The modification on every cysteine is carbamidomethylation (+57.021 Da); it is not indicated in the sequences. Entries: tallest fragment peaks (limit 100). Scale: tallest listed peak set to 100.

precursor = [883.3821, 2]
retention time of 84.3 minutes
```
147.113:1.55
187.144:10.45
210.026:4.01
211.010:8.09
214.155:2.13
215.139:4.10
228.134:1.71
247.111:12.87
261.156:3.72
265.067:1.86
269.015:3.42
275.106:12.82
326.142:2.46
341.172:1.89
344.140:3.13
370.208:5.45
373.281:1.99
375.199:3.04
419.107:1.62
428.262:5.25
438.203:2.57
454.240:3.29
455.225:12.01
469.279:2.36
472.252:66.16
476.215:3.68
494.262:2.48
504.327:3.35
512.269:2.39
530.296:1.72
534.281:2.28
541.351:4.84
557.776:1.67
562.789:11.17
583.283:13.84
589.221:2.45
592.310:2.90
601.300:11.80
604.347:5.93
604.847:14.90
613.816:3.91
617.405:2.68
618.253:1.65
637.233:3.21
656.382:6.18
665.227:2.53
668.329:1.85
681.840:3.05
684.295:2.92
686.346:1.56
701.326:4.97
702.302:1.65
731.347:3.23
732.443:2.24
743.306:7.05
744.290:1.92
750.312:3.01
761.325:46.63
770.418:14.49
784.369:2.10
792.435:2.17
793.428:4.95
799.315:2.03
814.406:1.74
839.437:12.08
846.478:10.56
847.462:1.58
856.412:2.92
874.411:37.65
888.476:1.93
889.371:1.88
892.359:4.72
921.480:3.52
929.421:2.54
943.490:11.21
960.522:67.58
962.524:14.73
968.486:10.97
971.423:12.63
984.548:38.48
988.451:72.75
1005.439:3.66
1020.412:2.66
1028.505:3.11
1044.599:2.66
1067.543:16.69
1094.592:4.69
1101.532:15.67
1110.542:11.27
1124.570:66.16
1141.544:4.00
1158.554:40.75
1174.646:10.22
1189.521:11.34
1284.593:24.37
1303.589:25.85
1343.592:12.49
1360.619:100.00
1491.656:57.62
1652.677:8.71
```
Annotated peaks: 147.113 is y1 +K; 261.156 is y2 +N; 375.199 is y3 +N; 472.252 is y4 +P; 601.300 is y5 +E; 761.325 is y6 +C; 874.411 is y7 +L; 988.451 is y8 +N; 1101.532 is y9 +L; 1158.554 is y10 +G; 892.359 is b8; 1005.439 is b9 +L; 454.240 is y4-H2O; 455.225 is y4-NH3; 583.283 is y5-H2O; 743.306 is y6-H2O; 744.290 is y6-NH3; 971.423 is y8-NH3; 1141.544 is y10-NH3; 1284.593 is y12-H2O
Proposed peptides:
  [+43.0058]-LCM[+15.9949]GSGLNLCEPNNK - strong
Chemical formula: C69H116N22O26S3
Theoretical neutral mass: 1764.7593 Da
Cleavages seen: 10 of 14
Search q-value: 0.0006
Measured neutral mass: 1764.750 Da
Stretches of unproven order: L1-S5

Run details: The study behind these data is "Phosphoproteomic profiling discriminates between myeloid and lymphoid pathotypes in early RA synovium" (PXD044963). Biological source: Homo sapiens. Experimental condition: material: synovial tissue biopsy; clinical group: rheumatoid arthritis, lymphoid pathotype; treatment: none (treatment-naive); extract: total proteome. Digestion: trypsin. Instrument used: Q Exactive.